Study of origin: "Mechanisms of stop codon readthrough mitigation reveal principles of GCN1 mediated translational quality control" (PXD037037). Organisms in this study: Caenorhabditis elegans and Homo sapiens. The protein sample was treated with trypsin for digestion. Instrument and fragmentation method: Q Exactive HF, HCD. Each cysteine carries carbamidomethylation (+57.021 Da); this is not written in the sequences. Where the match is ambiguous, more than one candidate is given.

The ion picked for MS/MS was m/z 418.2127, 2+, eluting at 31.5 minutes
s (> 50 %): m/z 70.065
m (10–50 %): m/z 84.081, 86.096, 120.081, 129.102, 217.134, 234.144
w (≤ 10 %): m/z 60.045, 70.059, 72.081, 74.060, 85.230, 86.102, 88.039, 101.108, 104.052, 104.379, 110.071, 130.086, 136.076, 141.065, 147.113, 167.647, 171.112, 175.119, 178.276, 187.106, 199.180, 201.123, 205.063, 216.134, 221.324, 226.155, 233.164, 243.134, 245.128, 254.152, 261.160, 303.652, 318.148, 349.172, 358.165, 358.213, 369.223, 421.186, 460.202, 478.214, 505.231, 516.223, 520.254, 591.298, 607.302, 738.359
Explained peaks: 147.113 is y1; 234.144 is y2; 349.172 is y3; 478.214 is y4; 591.298 is y5; 245.128 is b2; 358.213 is b3; 129.102 is y1-H2O; 130.086 is y1-NH3; 216.134 is y2-H2O; 460.202 is y4-H2O; 217.134 is a2; 233.164 is int(FL-CO); 243.134 is int(LE); 261.160 is int(FL); 505.231 is int(FLED); 60.045 is imm S; 70.065 is imm P; 84.081 is imm K-NH3; 86.096 is imm L/I; 88.039 is imm D; 101.108 is imm K; 120.081 is imm F
Top hit: PFLEDSK
Certainty: 99%
PTMs: none
Theoretical neutral mass: 834.4123 Da
Precursor error: -1.8 ppm
Intensity explained: 78%
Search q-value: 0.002
Observed mass: 834.411 Da
Residues whose order the peaks leave open: P1-F2